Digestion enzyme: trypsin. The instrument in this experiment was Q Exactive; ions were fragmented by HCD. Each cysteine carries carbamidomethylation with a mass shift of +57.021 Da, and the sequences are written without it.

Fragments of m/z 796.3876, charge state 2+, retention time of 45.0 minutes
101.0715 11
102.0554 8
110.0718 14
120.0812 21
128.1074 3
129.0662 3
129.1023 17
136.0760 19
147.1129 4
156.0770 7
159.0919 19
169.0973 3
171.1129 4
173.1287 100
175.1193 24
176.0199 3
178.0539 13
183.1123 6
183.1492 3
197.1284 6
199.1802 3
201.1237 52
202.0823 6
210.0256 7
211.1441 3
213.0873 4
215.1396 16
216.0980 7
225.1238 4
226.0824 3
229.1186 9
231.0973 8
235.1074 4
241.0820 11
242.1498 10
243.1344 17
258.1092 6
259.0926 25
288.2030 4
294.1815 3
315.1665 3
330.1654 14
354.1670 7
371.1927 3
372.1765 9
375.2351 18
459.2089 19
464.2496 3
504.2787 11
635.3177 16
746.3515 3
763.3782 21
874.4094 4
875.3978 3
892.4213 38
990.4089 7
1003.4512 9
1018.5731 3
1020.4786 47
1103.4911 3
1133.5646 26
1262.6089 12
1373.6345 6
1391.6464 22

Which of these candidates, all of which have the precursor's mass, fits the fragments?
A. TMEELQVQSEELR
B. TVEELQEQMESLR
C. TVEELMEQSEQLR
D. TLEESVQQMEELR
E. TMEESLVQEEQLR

Candidate B, TVEELQEQMESLR.

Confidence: 0.99
Peak assignments: 101.0715: imm. Q, 102.0554: imm. E, 173.1287: a2+, 175.1193: y1+, 183.1123: b2-H2O+, 201.1237: b2+, 215.1396: internal EL-CO, 225.1238: internal EL-H2O, 229.1186: internal VE, 231.0973: internal EE-CO, 241.0820: internal EE-H2O, 242.1498: internal LQ, 243.1344: internal EL, 258.1092: internal QE, 259.0926: internal EE, 288.2030: y2+, 330.1654: b3+, 354.1670: internal EEL-H2O, 371.1927: internal ELQ, 372.1765: internal EEL, 375.2351: y3+, 459.2089: b4+, 504.2787: y4+, 635.3177: y5+, 746.3515: y6-NH3+, 763.3782: y6+, 874.4094: y7-H2O+, 875.3978: y7-NH3+, 892.4213: y7+, 1003.4512: y8-NH3+, 1020.4786: y8+, 1133.5646: y9+, 1262.6089: y10+, 1373.6345: y11-H2O+, 1391.6464: y11+